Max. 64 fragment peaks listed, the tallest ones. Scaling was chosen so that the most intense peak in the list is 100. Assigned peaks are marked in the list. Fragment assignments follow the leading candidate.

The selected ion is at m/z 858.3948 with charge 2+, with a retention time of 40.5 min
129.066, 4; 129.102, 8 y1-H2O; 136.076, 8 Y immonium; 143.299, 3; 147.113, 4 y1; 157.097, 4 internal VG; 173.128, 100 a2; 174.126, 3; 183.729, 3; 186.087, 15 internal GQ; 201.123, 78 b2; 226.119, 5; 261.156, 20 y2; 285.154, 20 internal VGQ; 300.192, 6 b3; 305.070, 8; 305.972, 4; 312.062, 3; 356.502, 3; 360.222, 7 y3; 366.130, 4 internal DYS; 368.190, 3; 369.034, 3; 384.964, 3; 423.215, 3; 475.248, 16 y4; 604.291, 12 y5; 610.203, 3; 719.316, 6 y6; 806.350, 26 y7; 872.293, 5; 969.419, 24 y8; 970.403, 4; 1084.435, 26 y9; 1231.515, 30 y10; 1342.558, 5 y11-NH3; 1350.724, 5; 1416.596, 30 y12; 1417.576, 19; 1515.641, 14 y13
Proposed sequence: TVVGQFDYSDEDVNK
Chance of being right: 0.99
PTMs: none; Chemical formula: C74H110N18O29; Monoisotopic mass: 1714.7686 Da; Cleavages seen: 12 of 14; Protein match: glucokinase (SMACR_01265, A0A8S8ZXR2); Protein's organism: Sordaria macrospora; Stretches of unproven order: T1-V2, G4-Q5

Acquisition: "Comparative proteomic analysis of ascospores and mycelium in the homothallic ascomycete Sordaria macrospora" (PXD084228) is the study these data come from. Sample: Sordaria macrospora. Sample details: genotype: wild type; medium: SWG medium. The proteins underwent trypsin digestion. Data were collected with HCD fragmentation on Q Exactive HF.